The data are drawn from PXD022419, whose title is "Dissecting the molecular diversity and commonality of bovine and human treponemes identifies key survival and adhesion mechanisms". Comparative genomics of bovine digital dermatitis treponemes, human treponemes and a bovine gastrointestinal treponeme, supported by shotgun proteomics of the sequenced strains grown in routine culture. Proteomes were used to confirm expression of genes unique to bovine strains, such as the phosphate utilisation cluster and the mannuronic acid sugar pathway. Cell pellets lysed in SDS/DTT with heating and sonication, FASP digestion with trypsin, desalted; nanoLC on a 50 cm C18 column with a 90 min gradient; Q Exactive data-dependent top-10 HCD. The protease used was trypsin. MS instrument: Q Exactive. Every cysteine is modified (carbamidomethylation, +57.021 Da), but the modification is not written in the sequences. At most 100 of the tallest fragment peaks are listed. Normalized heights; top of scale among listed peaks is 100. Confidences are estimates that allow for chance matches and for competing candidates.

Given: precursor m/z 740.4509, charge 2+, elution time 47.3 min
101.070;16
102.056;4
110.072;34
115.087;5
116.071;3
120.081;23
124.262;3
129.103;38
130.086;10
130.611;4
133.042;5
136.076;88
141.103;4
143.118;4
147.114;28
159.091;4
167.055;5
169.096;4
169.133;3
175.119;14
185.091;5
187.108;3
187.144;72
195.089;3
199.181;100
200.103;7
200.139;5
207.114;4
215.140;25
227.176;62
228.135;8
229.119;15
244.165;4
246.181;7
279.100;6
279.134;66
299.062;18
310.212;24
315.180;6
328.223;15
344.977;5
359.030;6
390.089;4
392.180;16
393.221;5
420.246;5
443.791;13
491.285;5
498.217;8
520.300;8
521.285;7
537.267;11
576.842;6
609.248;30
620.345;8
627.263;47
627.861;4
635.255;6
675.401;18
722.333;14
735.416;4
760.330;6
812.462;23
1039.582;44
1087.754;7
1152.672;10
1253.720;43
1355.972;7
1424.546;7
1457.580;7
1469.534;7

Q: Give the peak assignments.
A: y1 +K 147.11 | y2 +V 246.18 | y4 +SS 420.25 | y7 +GVV 675.40 | y8 +H 812.46 | y11 +GGI 1039.58 | y11^2 520.30 | y12 +I 1152.67 | y12^2 576.84 | y13 +T 1253.72 | b2 +II 227.18 | b3 +T 328.22 | y1-18 129.10 | y1-17 130.09 | b3-18 310.21 | a2 199.18 | int IGG 228.14 | H immonium 110.07

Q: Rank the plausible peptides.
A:
1. IITIGGIHGVVSSVK: 99%

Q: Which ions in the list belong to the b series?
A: b2 and b3.

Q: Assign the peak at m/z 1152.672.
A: Ion: y12. m/z: 1152.672. Corresponds to the last 12 residues (IGGIHGVVSSVK), charge 1+.